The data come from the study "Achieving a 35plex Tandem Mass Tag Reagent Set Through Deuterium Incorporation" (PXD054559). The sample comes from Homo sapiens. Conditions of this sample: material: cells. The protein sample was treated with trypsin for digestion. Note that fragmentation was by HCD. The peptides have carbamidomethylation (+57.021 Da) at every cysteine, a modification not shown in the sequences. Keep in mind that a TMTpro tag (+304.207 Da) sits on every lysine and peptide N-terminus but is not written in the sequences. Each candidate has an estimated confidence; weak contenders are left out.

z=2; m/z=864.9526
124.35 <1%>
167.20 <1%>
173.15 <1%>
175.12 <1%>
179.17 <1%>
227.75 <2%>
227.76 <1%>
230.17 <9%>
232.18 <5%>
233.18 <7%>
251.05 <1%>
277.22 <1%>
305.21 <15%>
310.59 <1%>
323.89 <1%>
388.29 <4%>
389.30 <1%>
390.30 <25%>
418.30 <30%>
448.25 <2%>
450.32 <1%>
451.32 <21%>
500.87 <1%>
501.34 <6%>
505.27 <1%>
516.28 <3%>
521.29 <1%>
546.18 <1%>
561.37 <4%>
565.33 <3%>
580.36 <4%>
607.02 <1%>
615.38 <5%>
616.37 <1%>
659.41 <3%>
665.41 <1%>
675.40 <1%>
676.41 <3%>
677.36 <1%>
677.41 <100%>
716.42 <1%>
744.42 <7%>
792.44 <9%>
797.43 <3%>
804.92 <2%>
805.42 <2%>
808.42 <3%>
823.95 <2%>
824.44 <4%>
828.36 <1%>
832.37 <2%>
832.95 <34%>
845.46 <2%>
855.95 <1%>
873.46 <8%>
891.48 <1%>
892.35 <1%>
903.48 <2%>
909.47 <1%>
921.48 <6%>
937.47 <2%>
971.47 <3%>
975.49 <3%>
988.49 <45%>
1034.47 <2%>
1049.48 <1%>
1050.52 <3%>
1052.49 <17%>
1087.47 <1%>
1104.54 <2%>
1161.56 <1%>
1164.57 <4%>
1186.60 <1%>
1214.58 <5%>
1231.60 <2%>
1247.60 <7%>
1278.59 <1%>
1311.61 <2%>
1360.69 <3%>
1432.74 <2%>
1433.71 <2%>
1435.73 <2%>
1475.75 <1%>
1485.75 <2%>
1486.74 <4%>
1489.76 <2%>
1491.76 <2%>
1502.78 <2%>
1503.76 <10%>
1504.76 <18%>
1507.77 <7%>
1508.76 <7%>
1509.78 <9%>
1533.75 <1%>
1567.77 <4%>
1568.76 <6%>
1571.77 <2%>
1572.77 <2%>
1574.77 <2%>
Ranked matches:
- IM(+15.99)NEEDPEK: 99%
Modified residues: oxidation on M2 | Elemental formula: C61[13C]14H123N13[15N]4O26S | Explained intensity: 65% | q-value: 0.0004 | Protein: PAT complex subunit CCDC47 (CCDC47, Q96A33) | Protein positions: 444-452 | Protein's organism: Homo sapiens | Observed mass: 1727.891 Da | Order not shown by the fragments: none
Ions assigned: 451.32 [y1], 580.36 [y2], 677.41 [y3], 792.44 [y4], 921.48 [y5], 1050.52 [y6], 1164.57 [y7], 1311.61 [y8], 418.30 [b1], 565.33 [b2], 808.42 [b4], 937.47 [b5], 1052.49 [b6], 1278.59 [b8], 659.41 [y3-H2O], 903.48 [y5-H2O], 501.34 [b2-CH4SO], 615.38 [b3-CH4SO], 744.42 [b4-CH4SO], 873.46 [b5-CH4SO], 988.49 [b6-CH4SO], 1034.47 [b6-H2O], 1214.58 [b8-CH4SO], 390.30 [a1], 909.47 [a5], 832.95 [prec-CH4SO^2], 855.95 [prec-H2O^2], 305.21 [tag ion]